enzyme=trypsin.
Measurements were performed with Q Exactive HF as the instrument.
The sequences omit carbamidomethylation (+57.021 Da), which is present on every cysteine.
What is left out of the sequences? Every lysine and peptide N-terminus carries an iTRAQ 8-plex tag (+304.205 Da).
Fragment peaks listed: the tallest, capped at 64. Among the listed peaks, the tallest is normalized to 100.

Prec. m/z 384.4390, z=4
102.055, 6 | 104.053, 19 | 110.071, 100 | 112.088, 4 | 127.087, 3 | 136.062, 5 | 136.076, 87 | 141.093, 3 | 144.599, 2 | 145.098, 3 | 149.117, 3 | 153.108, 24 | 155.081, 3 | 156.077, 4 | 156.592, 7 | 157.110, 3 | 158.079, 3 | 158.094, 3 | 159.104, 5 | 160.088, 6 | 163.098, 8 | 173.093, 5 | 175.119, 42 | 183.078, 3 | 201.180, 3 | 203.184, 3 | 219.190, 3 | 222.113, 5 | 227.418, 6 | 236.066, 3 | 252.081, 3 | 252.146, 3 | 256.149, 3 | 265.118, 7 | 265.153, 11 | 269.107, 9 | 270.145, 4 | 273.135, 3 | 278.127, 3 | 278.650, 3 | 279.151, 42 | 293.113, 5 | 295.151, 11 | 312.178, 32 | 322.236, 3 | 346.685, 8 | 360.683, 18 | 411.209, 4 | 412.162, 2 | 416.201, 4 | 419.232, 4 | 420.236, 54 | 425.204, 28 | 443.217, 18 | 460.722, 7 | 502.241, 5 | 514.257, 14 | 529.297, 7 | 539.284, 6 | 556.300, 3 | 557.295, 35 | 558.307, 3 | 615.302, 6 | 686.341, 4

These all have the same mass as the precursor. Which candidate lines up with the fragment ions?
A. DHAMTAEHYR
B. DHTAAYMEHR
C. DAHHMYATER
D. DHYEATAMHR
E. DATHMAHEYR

Pick D, DHYEATAMHR. Tally of matched b and y ions: 4 for A, 6 for B, 2 for C, 14 for D and 2 for E.

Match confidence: 99%
Ion assignments: 110.071 is H immonium, 136.076 is Y immonium, 420.236 is b1+, 175.119 is y1+, 279.151 is b2++, 557.295 is b2+, 312.178 is y2+, 425.204 is b4++, 104.053 is M immonium, 360.683 is b3++, 443.217 is y3+, 514.257 is y4+, 295.151 is y2-NH3+, 269.107 is internal-MH, 265.118 is internal-YE-CO, 460.722 is b5++, 529.297 is a2+, 156.592 is y2++, 539.284 is b2-H2O+, 615.302 is y5+, 102.055 is E immonium, 293.113 is internal-YE, 222.113 is y3++, 502.241 is b6-H2O++, 173.093 is internal-AT, 112.088 is R-NH3 immonium, 686.341 is y6+, 416.201 is b4-H2O++, 270.145 is b2-H2O++, 158.094 is y1-NH3+, 155.081 is internal-AT-H2O, 145.098 is internal-AT-CO